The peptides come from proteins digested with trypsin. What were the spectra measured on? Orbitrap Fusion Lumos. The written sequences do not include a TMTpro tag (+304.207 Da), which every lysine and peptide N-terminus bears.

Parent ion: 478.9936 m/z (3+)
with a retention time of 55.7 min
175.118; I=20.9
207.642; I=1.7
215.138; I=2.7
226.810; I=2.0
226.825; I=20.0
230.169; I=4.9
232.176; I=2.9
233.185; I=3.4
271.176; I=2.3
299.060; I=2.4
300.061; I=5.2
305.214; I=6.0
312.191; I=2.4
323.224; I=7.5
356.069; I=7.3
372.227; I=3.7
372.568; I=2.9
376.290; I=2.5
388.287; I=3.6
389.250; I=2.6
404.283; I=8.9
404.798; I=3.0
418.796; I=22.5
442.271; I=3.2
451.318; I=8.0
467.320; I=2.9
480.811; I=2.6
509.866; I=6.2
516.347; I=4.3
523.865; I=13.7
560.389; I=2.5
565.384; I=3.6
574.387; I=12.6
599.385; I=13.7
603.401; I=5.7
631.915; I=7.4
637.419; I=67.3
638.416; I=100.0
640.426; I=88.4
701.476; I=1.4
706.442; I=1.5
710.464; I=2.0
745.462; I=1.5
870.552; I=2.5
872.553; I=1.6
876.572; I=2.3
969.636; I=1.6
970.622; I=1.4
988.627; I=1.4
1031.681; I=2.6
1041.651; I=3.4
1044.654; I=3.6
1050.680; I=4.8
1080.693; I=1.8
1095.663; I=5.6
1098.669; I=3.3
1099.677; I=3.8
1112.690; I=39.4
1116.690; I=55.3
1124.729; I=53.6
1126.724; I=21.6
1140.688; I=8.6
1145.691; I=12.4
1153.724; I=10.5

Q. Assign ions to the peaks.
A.
| m/z | ion |
|---|---|
| 175.12 | y1 |
| 389.25 | y3 |
| 599.39 | y5 |
| 1031.68 | y6 |
| 516.35 | y6 2+ |
| 404.28 | b1 |
| 418.80 | b2 2+ |
| 467.32 | b3 2+ |
| 523.87 | b4 2+ |
| 574.39 | b5 2+ |
| 271.18 | y2-NH3 |
| 372.23 | y3-NH3 |
| 565.38 | b5-H2O 2+ |
| 376.29 | a1 |
| 305.21 | intact tag |

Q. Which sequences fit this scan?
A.
1) VKPITLR: 99%

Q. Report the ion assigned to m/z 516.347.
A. At m/z 516.347: y6 2+, corresponding to the last 6 residues (KPITLR), charge 2+.

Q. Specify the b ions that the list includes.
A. b1, b2, b3, b4 and b5.

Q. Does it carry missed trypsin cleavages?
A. Missed sites: 0.

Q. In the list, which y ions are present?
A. y1, y3, y5 and y6.